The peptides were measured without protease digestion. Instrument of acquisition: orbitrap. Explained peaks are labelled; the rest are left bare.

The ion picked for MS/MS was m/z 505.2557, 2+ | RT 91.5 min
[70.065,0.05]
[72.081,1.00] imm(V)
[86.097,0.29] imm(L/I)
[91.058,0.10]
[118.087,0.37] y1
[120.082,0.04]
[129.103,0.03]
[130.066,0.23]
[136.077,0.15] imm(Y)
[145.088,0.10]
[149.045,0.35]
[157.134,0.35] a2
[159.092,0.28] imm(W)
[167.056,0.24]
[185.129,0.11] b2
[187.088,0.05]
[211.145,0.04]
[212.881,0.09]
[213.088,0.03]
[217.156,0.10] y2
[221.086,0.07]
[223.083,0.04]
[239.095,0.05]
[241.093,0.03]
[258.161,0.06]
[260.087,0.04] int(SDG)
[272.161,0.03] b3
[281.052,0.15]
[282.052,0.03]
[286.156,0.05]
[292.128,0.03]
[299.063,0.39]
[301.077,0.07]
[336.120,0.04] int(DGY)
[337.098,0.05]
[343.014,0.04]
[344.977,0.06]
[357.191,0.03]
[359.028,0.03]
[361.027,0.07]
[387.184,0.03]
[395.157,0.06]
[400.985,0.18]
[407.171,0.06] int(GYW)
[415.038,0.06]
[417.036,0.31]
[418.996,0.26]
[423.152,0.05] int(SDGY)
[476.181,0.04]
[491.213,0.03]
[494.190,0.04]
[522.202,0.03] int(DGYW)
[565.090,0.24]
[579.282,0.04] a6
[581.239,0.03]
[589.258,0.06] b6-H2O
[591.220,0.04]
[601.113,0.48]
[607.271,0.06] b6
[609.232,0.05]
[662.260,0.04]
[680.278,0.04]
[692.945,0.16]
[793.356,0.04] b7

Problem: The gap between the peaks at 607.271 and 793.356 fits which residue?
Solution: It works out to 186.085, which fits tryptophan (W) (residue mass 186.079).

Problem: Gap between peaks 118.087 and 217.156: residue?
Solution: The residue mass of valine (V) is 99.068, which matches the gap of 99.069.

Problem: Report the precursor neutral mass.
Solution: Taking the proton mass 1.00728 off the m/z and then multiplying by 2 gives 1008.497 Da.

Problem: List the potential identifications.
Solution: ALSDGYWVV (secure)

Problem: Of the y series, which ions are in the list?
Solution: y1 and y2.

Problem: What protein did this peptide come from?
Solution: Tripeptidyl-peptidase 1 (TPP1, O14773), residues 454 to 462.